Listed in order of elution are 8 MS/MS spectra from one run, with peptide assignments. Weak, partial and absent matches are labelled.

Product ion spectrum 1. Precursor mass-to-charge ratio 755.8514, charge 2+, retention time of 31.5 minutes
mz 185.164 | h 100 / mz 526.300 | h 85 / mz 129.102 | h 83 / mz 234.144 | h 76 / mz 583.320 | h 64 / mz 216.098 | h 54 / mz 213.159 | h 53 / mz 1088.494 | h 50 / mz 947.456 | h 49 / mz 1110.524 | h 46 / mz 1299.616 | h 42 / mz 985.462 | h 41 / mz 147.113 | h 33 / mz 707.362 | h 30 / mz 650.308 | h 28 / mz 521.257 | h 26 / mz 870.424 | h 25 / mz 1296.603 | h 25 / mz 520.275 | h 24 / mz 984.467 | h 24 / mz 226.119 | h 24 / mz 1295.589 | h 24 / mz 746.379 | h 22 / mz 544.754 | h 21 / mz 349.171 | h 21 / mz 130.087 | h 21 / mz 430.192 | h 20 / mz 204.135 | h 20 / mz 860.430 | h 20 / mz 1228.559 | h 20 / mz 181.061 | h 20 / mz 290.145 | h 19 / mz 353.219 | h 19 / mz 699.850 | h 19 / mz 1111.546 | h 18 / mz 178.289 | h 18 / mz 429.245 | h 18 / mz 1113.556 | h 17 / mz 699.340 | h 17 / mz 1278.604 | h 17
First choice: SQGQYSNYGPPQGK
Conf.: 99%
Calculated mass: 1509.6848 Da
Annotation: 147.113 y1, 204.135 y2, 429.245 y4, 526.300 y5, 583.320 y6, 746.379 y7, 860.430 y8, 947.456 y9, 1110.524 y10, 1295.589 y12, 216.098 b2, 129.102 y1-H2O, 130.087 y1-NH3, 1296.603 y12 M+1

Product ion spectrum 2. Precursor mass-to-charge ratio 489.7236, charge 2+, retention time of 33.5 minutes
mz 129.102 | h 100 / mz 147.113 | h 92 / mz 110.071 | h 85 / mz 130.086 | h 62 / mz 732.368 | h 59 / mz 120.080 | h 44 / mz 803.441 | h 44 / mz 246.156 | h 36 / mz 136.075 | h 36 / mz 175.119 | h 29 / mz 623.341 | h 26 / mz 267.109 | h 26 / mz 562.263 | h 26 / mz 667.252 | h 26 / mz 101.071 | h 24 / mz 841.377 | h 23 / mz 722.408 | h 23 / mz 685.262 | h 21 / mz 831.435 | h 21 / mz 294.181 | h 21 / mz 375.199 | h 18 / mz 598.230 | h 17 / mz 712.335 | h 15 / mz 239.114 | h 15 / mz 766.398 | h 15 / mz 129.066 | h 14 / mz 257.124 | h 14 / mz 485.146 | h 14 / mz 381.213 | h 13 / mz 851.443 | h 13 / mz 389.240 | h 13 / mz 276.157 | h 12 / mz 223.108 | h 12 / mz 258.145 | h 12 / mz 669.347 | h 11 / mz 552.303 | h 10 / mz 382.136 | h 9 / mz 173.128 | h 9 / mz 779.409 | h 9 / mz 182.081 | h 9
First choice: HEDCLSFK
Conf.: 99%
Calculated mass: 977.4277 Da
Annotation: 147.113 y1, 294.181 y2, 381.213 y3, 712.335 y6, 841.377 y7, 267.109 b2, 382.136 b3, 485.146 b4, 598.230 b5, 685.262 b6, 129.102 y1-H2O, 130.086 y1-NH3, 667.252 b6-H2O, 239.114 a2, 110.071 immonium H, 120.080 immonium F

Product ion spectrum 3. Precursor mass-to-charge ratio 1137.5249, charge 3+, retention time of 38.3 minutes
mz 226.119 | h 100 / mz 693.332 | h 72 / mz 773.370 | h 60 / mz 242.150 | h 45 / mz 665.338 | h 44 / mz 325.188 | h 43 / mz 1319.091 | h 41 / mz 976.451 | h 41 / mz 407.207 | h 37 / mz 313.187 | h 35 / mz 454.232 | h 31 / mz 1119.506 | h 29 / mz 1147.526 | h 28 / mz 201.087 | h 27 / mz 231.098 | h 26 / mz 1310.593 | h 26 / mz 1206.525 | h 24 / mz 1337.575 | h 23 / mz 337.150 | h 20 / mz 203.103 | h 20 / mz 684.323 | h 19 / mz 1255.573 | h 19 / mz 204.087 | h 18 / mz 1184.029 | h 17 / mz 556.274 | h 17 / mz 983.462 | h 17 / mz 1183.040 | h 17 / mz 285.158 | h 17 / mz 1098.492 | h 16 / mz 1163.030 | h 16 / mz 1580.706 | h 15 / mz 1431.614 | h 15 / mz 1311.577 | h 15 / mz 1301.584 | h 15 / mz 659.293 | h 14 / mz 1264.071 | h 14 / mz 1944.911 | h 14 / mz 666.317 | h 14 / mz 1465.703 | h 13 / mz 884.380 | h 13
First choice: AAVAAGDHPADTEMKDEQKNDVAGSQPQVETEA via the M+1 peak
Conf.: 90%
Calculated mass: 3408.5376 Da
Annotation: 773.370 y7, 1310.593 y24(2+), 242.150 b3, 313.187 b4, 556.274 b7, 693.332 b8, 976.451 b11, 1206.525 b13, 1337.575 b14, 1580.706 b16, 983.462 b19(2+), 1147.526 b22(2+), 1183.040 b23(2+), 1319.091 b26(2+), 201.087 y2-H2O, 659.293 y6-NH3, 1301.584 y24-H2O(2+), 665.338 a8, 203.103 int. TE-CO, 226.119 int. QP, 231.098 int. TE, 325.188 int. PQV, 454.232 int. PQVE, 684.323 int. PQVETE

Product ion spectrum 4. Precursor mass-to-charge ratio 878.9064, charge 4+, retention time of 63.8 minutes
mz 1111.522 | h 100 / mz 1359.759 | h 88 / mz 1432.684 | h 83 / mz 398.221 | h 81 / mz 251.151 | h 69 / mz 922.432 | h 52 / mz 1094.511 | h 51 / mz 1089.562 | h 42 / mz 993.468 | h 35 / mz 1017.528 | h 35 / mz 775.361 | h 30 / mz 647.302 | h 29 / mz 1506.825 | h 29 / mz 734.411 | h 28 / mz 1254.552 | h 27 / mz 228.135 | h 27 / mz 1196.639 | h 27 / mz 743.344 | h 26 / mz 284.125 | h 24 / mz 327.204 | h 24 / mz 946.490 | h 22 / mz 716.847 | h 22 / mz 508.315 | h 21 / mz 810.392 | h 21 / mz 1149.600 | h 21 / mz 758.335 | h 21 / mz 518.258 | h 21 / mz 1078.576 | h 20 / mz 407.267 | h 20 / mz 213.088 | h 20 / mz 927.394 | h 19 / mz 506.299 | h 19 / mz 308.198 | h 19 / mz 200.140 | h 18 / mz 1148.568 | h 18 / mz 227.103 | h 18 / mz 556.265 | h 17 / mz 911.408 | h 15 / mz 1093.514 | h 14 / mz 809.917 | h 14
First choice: LSHKDDNPGFPPLVTPEPDAMC(cam)TAFQENEQK
Conf.: 90%
Calculated mass: 3511.6024 Da
Annotation: 518.258 y4, 647.302 y5, 775.361 y6, 922.432 y7, 993.468 y8, 1094.511 y9, 1254.552 y10, 1111.522 b10, 556.265 b10(2+), 809.917 b15(2+), 758.335 y6-NH3, 1093.514 b10-H2O, 284.125 int. PDA, 308.198 int. PPL, 407.267 int. PPLV, 508.315 int. PPLVT

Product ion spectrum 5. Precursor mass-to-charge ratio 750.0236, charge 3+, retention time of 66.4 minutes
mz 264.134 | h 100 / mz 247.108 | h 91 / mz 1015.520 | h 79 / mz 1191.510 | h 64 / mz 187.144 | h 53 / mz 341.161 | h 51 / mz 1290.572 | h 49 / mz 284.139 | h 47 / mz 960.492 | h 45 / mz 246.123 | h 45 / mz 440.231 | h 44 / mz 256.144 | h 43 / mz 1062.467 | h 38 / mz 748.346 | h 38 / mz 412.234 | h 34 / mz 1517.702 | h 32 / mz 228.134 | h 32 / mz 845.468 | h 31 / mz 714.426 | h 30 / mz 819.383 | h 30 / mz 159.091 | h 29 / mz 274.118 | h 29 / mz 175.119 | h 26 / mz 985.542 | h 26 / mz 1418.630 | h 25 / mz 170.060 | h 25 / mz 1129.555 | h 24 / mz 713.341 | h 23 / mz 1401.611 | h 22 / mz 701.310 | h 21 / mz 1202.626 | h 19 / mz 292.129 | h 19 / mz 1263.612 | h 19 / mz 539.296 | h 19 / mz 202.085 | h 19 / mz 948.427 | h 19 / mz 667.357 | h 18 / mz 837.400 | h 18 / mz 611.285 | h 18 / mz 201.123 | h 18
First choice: QYPWGVVQVENEAHCDFVK
Conf.: 99%
Calculated mass: 2247.0419 Da
Annotation: 611.285 y5, 748.346 y6, 819.383 y7, 948.427 y8, 1062.467 y9, 1191.510 y10, 1290.572 y11, 1418.630 y12, 1517.702 y13, 837.400 y15(2+), 292.129 b2, 1401.611 y12-NH3, 701.310 y12-NH3(2+), 274.118 b2-H2O, 713.341 b6-H2O, 264.134 a2, 228.134 int. VQ, 256.144 int. PW-CO, 284.139 int. PW, 341.161 int. PWG, 440.231 int. PWGV, 539.296 int. PWGVV, 667.357 int. PWGVVQ, 159.091 immonium W

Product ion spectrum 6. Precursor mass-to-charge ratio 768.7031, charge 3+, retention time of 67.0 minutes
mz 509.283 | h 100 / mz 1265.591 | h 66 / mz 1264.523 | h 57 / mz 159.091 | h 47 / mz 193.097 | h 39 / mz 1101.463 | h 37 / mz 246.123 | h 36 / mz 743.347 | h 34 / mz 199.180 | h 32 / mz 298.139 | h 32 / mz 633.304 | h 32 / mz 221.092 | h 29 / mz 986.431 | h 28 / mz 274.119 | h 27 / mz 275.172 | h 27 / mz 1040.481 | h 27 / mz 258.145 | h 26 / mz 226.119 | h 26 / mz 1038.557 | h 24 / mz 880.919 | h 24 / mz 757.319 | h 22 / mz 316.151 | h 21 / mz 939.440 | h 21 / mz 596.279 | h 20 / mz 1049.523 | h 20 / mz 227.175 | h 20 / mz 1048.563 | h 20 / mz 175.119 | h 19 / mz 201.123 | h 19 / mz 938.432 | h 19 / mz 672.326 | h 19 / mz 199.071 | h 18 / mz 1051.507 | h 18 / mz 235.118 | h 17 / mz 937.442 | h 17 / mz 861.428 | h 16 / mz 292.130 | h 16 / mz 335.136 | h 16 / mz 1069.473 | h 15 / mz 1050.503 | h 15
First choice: GYIWNYGALPQTWEDPHQK via the M+1 peak
Conf.: 90%
Calculated mass: 2302.0807 Da
Annotation: 275.172 y2, 509.283 y4, 939.440 y7, 1040.481 y8, 1265.591 y10, 633.304 y10(2+), 221.092 b2, 258.145 y2-NH3, 193.097 a2, 292.130 int. YGA, 335.136 int. NYG, 757.319 int. PQTWED, 159.091 immonium W

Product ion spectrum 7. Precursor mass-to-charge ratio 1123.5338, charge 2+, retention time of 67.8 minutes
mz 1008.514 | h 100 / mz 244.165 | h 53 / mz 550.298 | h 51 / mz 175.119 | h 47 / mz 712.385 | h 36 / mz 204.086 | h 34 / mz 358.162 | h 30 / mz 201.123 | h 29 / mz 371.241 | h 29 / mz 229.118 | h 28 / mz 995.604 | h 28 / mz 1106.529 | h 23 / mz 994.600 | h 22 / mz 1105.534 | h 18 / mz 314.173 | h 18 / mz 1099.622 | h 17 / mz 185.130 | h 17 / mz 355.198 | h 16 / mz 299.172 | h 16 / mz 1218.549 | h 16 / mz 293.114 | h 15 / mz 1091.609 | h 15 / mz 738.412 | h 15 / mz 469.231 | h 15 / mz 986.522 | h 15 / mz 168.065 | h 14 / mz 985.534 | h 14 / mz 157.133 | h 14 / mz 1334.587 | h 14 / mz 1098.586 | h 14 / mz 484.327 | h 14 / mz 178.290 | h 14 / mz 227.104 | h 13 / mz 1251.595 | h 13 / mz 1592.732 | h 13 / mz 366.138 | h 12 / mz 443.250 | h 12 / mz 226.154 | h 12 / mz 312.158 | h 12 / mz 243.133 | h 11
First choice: ALEVLQEEDLM(ox)DEDDIPVR via the M+1 peak
Conf.: 50%
Close rivals: other (50%)
Annotation: 175.119 y1, 371.241 y3, 484.327 y4, 1218.549 y10, 185.130 b2, 314.173 b3, 157.133 a2

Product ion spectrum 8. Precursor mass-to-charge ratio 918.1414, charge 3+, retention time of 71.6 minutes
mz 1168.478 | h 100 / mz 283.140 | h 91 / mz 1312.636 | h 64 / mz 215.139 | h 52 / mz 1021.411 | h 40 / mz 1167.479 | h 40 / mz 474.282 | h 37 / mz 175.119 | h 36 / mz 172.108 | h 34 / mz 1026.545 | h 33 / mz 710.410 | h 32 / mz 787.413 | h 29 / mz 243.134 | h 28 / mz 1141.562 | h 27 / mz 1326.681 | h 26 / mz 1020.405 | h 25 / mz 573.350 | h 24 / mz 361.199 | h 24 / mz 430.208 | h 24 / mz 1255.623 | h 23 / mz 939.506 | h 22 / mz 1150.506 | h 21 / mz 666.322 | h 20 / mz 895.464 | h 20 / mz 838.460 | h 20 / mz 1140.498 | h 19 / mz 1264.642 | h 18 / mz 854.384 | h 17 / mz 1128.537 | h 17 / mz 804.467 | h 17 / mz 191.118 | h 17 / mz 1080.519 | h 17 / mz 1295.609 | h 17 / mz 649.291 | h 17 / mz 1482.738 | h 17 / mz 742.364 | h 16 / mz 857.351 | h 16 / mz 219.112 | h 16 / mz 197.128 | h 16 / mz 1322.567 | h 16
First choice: ELFSPLHALNFGIGNDSTQHVLWR via the M+1 peak
Conf.: 99%
Calculated mass: 2750.3929 Da
Annotation: 175.119 y1, 361.199 y2, 474.282 y3, 573.350 y4, 710.410 y5, 838.460 y6, 939.506 y7, 1026.545 y8, 1141.562 y9, 1255.623 y10, 1312.636 y11, 1482.738 y13, 243.134 b2, 895.464 b8, 1326.681 b12, 1295.609 y11-NH3, 215.139 a2

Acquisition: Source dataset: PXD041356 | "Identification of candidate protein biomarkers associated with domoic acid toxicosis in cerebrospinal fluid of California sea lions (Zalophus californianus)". Sample organism: Zalophus californianus. Post-mortem CSF (100 µg protein) lysed in SDS/TEAB, reduced with DTT, alkylated with chloroacetamide, S-Trap trypsin digestion, C18 cleanup; nano-LC C18 65 min gradient on Orbitrap Fusion Lumos, positive mode, DDA with HCD. Experimental condition: material: cerebrospinal fluid; setting: stranded animals in rehabilitation, collected post-mortem. The enzyme used for digestion was trypsin. Measurements were performed with Orbitrap Fusion Lumos as the instrument.